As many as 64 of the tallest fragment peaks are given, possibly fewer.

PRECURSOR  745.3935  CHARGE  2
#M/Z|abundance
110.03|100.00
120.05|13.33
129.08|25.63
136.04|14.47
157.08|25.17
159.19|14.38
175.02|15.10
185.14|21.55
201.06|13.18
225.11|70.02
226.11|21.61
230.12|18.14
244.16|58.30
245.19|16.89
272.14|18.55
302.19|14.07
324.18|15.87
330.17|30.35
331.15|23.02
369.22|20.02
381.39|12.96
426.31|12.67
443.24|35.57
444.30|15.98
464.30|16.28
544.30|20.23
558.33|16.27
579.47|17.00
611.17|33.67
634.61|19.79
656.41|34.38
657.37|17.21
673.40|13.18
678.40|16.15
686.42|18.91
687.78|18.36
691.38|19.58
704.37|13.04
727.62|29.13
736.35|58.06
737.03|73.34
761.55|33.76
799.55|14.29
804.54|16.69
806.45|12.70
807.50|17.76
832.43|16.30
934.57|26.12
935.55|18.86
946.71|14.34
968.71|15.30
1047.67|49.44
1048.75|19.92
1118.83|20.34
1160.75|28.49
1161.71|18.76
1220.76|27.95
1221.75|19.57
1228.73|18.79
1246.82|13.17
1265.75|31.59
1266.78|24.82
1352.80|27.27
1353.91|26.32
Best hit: HSFATFLQNLSPK
How sure: high
Next best: none
Formula: C69H104N18O19
Mass error: -0.0 ppm
Share of listed intensity explained: 39%
Cleavages seen: 9 of 12
From protein: Rhoptry neck protein RON3 (RON3, S8EX30)
Residues: 908-920
Order not shown by the fragments: F3-A4, L10-S11, P12-K13
Peak assignments:
b2: 225.11
y2: 244.16
parent-H2O++: 736.35
y9: 1047.67
b4: 443.24
y11: 1265.75
y12: 1352.80
y12 M+1: 1353.91
y1-H2O: 129.08
y11 M+1: 1266.78
b5: 544.30
y9 M+1: 1048.75
b6: 691.38
y6: 686.42
b11-H2O: 1228.73
b7: 804.54
y5: 558.33
y4: 444.30
y8: 946.71
y7: 799.55
immonium F: 120.05
b6-H2O: 673.40
y4-H2O: 426.31

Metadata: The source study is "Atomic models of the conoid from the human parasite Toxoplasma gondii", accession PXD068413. The sample was sourced from Toxoplasma gondii. Protein cleavage by trypsin. The experiment used Orbitrap Eclipse as its mass spectrometer. Fragment tolerance: 0.5 m/z.